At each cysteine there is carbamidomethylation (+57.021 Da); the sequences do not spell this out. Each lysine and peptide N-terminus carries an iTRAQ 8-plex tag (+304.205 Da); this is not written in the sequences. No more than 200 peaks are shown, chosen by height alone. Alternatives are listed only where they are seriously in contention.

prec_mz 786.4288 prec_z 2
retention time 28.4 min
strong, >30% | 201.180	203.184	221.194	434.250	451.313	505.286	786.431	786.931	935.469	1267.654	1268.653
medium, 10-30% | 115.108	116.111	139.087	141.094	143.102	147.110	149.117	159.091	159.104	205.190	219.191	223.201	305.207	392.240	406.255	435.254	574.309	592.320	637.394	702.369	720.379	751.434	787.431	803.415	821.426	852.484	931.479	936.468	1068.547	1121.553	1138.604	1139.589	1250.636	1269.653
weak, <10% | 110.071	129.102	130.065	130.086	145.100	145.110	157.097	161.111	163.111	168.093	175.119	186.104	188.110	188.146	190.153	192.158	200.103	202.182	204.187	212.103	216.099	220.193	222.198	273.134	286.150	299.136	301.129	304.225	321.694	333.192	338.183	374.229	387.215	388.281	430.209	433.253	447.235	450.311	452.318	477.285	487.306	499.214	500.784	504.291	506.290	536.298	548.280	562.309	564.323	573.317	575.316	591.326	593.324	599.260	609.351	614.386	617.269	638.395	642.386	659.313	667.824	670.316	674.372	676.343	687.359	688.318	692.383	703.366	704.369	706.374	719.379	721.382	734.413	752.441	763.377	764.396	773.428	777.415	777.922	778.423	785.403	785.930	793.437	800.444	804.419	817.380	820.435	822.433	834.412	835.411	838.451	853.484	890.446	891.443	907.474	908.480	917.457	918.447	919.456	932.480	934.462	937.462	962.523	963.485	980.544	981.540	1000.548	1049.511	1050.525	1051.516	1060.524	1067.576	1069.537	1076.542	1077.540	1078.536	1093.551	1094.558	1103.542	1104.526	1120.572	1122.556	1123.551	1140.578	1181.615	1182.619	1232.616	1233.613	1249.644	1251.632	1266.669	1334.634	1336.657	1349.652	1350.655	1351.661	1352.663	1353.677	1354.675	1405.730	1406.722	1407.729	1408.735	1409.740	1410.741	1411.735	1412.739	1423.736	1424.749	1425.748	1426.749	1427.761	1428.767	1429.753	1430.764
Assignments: 434.250 -> b1, 786.931 -> precursor++ isotope, 786.431 -> precursor++, 451.313 -> y1, 505.286 -> b2, 935.469 -> b6, 720.379 -> b4, 592.320 -> b3, 637.394 -> y2, 159.091 -> W immonium, 1138.604 -> y7, 1121.553 -> b7, 115.108 -> reporter, 936.468 -> b6 isotope, 821.426 -> b5, 751.434 -> y3, 574.309 -> b3-H2O, 787.431 -> precursor++ 2nd isotope, 702.369 -> b4-H2O, 803.415 -> b5-H2O, 852.484 -> y4, 435.254 -> b1 isotope, 406.255 -> a1, 116.111 -> reporter, 777.415 -> precursor-H2O++, 1093.551 -> a7, 917.457 -> b6-H2O, 692.383 -> a4, 1067.576 -> y6, 777.922 -> precursor-H2O++ isotope, 1122.556 -> b7 isotope, 918.447 -> b6-NH3, 721.382 -> b4 isotope, 452.318 -> y1 isotope, 1094.558 -> a7 isotope, 907.474 -> a6, 506.290 -> b2 isotope, 638.395 -> y2 isotope, 564.323 -> a3, 778.423 -> precursor-H2O++ 2nd isotope, 853.484 -> y4 isotope, 804.419 -> b5-H2O isotope, 593.324 -> b3 isotope, 752.441 -> y3 isotope, 822.433 -> b5 isotope, 1104.526 -> b7-NH3, 1103.542 -> b7-H2O, 919.456 -> b6-NH3 isotope, 980.544 -> y5, 703.366 -> b4-H2O isotope, 575.316 -> b3-H2O isotope, 734.413 -> y3-NH3, 908.480 -> a6 isotope, 1123.551 -> b7 2nd isotope, 704.369 -> b4-H2O 2nd isotope, 981.540 -> y5 isotope, 962.523 -> y5-H2O
Candidate: EASQTNWK
Match probability: 99%
Modifications: only the fixed ones | Elemental formula: C55[13C]14H110N18[15N]2O21 | Intensity explained: 44% | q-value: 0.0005 | Neutral mass: 1570.843 Da | Stretches of unproven order: none
Apparently also in the isolation window: SLHMLNAQAQR, 2+, precursor 786.93. Ions: 175.119 -> y1, 642.386 -> b3, 773.428 -> b4, 931.479 -> y8, 1000.548 -> b6, 1181.615 -> y10

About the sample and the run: The sample was obtained from Sus scrofa domesticus. Digestion: trypsin. Instrument: Orbitrap Fusion; fragmentation: HCD.